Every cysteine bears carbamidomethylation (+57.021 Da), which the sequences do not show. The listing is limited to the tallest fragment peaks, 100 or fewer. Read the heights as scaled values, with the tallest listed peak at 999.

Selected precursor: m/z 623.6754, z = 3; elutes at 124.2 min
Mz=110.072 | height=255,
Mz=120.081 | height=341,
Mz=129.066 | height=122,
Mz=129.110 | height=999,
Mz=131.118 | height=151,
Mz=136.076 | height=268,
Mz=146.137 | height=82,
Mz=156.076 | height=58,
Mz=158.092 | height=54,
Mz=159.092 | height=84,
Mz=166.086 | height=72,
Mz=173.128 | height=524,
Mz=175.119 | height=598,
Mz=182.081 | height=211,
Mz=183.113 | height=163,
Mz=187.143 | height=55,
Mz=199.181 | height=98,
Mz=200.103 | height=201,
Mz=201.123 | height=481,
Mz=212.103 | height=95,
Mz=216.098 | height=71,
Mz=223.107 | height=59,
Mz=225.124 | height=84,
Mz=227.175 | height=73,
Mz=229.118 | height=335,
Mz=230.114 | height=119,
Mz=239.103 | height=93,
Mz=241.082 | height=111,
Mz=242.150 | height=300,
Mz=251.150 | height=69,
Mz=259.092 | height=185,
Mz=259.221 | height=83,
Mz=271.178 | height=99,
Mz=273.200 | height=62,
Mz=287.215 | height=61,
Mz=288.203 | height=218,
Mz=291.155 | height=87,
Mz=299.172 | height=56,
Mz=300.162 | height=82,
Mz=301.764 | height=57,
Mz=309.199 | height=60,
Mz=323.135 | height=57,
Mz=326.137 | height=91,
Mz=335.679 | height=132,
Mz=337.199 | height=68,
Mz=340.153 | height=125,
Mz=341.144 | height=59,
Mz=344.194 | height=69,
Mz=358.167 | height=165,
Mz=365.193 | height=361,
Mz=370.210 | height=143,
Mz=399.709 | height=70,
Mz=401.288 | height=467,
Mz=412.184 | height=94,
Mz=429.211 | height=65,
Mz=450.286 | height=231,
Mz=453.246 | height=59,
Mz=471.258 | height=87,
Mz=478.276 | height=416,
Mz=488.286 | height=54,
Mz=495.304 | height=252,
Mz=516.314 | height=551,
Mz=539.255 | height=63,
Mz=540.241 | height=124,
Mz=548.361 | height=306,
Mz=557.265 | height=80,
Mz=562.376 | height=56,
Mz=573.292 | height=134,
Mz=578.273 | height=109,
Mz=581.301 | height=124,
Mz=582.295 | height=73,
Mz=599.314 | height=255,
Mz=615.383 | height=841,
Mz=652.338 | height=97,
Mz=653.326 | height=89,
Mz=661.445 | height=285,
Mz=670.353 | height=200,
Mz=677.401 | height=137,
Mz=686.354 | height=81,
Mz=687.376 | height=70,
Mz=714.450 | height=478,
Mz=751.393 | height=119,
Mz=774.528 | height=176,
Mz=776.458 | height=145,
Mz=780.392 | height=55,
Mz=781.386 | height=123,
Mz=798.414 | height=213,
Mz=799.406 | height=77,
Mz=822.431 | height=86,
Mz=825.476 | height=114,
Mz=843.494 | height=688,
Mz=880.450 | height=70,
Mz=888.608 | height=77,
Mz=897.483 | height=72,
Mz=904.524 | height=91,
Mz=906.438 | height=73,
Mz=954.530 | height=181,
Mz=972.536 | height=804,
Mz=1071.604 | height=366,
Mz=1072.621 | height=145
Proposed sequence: LQQTQAQVEEVVDIIR - 99%
Modified residues: none
Molecular formula: C80H137N23O28
Precursor error: +2.2 ppm
Explained intensity: 51%
Species: Homo sapiens
Precursor neutral mass: 1868.004 Da
Peak annotations:
175.119: y1 +R
288.203: y2 +I
401.288: y3 +I
516.314: y4 +D
615.383: y5 +V
714.450: y6 +V
843.494: y7 +E
972.536: y8 +E
1071.604: y9 +V
242.150: b2 +LQ
370.210: b3 +Q
471.258: b4 +T
599.314: b5 +Q
670.353: b6 +A
798.414: b7 +Q
897.483: b8 +V
158.092: y1-NH3
271.178: y2-NH3
825.476: y7-H2O
954.530: y8-H2O
225.124: b2-NH3
453.246: b4-H2O
581.301: b5-H2O
652.338: b6-H2O
653.326: b6-NH3
781.386: b7-NH3
880.450: b8-NH3
199.181: internal-II-CO
200.103: internal-QA
201.123: internal-VE-CO
212.103: internal-QT-H2O
227.175: internal-II
229.118: internal-VE
230.114: internal-QT
241.082: internal-EE-H2O
259.092: internal-EE
299.172: internal-AQV
429.211: internal-QTQA

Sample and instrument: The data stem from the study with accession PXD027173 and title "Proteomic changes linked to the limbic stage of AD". The sample derives from Homo sapiens. Sample details: material: brain tissue, entorhinal cortex; clinical group: Alzheimer's disease (Braak stage III-IV); extract: NAS-d3 chemical acetylation, unenriched peptides (global proteome and acetylome). Peptides were generated by digestion with trypsin. The spectra come from Q Exactive HF, and fragmentation was by HCD.